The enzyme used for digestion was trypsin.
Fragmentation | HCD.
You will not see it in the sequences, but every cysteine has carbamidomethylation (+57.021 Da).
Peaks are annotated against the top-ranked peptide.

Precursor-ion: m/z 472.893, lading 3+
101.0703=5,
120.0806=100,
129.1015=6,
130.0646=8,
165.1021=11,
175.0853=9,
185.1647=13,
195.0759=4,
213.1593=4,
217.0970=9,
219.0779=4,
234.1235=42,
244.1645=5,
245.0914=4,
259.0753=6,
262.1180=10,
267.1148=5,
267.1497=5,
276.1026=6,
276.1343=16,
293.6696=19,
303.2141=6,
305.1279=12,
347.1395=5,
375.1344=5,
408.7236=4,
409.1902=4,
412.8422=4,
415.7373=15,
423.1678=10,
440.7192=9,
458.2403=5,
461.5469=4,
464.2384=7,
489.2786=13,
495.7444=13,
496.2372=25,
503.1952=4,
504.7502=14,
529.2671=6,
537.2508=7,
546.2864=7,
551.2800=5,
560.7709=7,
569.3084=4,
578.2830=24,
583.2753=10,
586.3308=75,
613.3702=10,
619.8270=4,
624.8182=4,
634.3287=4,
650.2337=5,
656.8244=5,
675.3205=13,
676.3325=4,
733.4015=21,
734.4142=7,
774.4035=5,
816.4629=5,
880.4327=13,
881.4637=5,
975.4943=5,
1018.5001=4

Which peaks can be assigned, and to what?
imm(Q) 101.0703 | imm(F) 120.0806 | y1-H2O 129.1015 | a2 234.1235 | b2-NH3 245.0914 | b2 262.1180 | int QM(+15.99) 276.1026 | int FQ 276.1343 | y5^2 293.6696 | y2 303.2141 | y7-CH4SO^2 408.7236 | b3 409.1902 | int FQM(+15.99) 423.1678 | y7^2 440.7192 | y4 489.2786 | y8-H2O^2 495.7444 | y8-NH3^2 496.2372 | y8^2 504.7502 | b4 537.2508 | y9-CH4SO^2 546.2864 | y5-NH3 569.3084 | y9^2 578.2830 | y5 586.3308 | y6 733.4015 | y7 880.4327

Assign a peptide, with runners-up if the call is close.
NFFQM(+15.99)FPADRK (0.99)

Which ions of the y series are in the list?
y2, y4, y5, y6, y7, y8 and y9.

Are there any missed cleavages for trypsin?
The count is 1, after R10.

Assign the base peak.
The peak at m/z 120.0806 belongs to imm(F), i.e. the immonium ion of phenylalanine.

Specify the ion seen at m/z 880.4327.
The identity of the m/z 880.4327 peak is y7: the last 7 residues (MFPADRK), charge 1+.